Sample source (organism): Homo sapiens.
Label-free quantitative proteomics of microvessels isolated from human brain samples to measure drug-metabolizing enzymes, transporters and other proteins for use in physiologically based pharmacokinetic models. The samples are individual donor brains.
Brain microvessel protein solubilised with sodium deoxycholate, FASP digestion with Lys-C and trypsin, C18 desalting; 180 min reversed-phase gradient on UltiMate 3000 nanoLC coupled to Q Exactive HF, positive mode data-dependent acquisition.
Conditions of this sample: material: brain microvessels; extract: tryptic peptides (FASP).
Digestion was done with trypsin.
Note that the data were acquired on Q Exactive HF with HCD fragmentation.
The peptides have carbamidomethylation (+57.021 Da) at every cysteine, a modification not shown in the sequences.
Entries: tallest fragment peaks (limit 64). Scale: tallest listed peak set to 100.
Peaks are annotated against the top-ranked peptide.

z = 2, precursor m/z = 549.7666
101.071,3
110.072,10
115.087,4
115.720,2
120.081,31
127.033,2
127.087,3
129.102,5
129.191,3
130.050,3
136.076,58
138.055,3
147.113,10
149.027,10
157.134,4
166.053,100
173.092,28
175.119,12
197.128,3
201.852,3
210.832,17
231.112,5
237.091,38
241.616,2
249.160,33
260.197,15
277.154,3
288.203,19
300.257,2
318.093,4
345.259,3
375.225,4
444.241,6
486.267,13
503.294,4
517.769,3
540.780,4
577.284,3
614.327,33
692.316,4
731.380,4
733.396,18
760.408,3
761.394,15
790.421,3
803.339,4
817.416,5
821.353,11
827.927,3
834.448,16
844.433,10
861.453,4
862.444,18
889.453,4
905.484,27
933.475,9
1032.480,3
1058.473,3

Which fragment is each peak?
166.053 -> y1, 237.091 -> y2, 486.267 -> b4, 614.327 -> b5, 761.394 -> b6, 862.444 -> b7, 933.475 -> b8, 173.092 -> y2-64, 844.433 -> b7-18, 733.396 -> a6, 834.448 -> a7, 905.484 -> a8, 517.769 -> precursor-64^2, 101.071 -> imm Q, 120.081 -> imm F

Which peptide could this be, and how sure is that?
RISEQFTAM(+15.99)
Estimated probability: 99%

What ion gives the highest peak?
At m/z 166.053: y1, corresponding to the last residue (M), charge 1+.

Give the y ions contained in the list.
y1 and y2.

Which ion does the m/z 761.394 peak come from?
m/z: 761.394 | Ion: b6 | Description: the first 6 residues (RISEQF), charge 1+